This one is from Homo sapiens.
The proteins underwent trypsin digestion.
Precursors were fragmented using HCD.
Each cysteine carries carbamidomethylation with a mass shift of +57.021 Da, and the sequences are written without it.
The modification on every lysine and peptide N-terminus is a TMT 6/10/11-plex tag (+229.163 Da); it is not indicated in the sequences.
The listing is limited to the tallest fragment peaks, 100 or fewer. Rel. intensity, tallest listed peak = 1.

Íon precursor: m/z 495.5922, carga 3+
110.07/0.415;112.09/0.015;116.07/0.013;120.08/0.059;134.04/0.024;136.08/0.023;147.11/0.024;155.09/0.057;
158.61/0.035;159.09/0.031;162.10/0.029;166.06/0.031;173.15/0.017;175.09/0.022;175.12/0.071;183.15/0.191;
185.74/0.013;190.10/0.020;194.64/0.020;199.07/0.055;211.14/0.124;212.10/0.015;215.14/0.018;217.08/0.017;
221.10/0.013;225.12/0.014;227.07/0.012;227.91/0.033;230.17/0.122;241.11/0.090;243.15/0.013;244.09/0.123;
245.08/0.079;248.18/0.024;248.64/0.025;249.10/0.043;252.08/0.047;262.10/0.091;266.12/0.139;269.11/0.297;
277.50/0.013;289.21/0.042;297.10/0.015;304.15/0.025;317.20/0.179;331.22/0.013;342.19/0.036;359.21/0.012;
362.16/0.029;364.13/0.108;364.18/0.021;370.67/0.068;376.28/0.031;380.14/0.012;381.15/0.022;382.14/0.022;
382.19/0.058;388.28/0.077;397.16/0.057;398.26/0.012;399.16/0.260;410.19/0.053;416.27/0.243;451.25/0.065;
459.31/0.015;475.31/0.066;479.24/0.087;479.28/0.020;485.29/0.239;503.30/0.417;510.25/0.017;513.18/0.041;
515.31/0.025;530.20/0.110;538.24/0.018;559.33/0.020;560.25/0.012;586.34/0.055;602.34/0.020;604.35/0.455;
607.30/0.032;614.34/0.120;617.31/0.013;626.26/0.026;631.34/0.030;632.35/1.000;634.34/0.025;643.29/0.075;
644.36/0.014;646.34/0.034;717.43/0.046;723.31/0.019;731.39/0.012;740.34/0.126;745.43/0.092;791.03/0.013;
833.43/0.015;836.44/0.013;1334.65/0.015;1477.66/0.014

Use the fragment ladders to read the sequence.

The precursor's neutral mass is 1483.755 Da, given m/z 495.5922 and charge 3+.

From the C-terminus, the y series, with water plus one proton (19.018) as its origin:
y1 134.04: +115.02 = D
y2 262.10: +128.06 = Q
y3 399.16: +137.06 = H
y4 530.20: +131.04 = M
y5 643.29: +113.09 = L/I
y6 740.34: +97.05 = P
Last y -> MH+ (whole peptide): 744.42 = an open gap

b ladder, starting at 1.007 for a proton, read from the N-terminus:
b1 317.20: +316.19 = S with the terminal +229.16
b2 416.27: +99.07 = V
b3 503.30: +87.03 = S
b4 632.35: +129.05 = E
b5 745.43: +113.08 = L/I

The matched peptide is SVSELPIMHQD, calculated mass 1483.754 Da. The mass differences alone cannot distinguish L from I.

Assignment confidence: confident
Ion assignments: 134.04 y1, 262.10 y2, 399.16 y3, 530.20 y4, 643.29 y5, 740.34 y6, 370.67 y6²⁺, 317.20 b1, 416.27 b2, 503.30 b3, 632.35 b4, 745.43 b5, 244.09 y2-H2O, 245.08 y2-NH3, 381.15 y3-H2O, 382.14 y3-NH3, 513.18 y4-NH3, 626.26 y5-NH3, 723.31 y6-NH3, 362.16 y6-NH3²⁺, 398.26 b2-H2O, 485.29 b3-H2O, 614.34 b4-H2O, 289.21 a1, 388.28 a2, 475.31 a3, 604.35 a4, 717.43 a5, 183.15 internal LP-CO, 199.07 internal SE-H2O, 211.14 internal LP, 217.08 internal SE, 241.11 internal MH-CO, 266.12 internal HQ, 269.11 internal MH, 342.19 internal PIM, 382.19 internal IMH, 397.16 internal MHQ, 479.24 internal PIMH, 510.25 internal IMHQ, 607.30 internal PIMHQ, 110.07 H immonium, 230.17 cleaved tag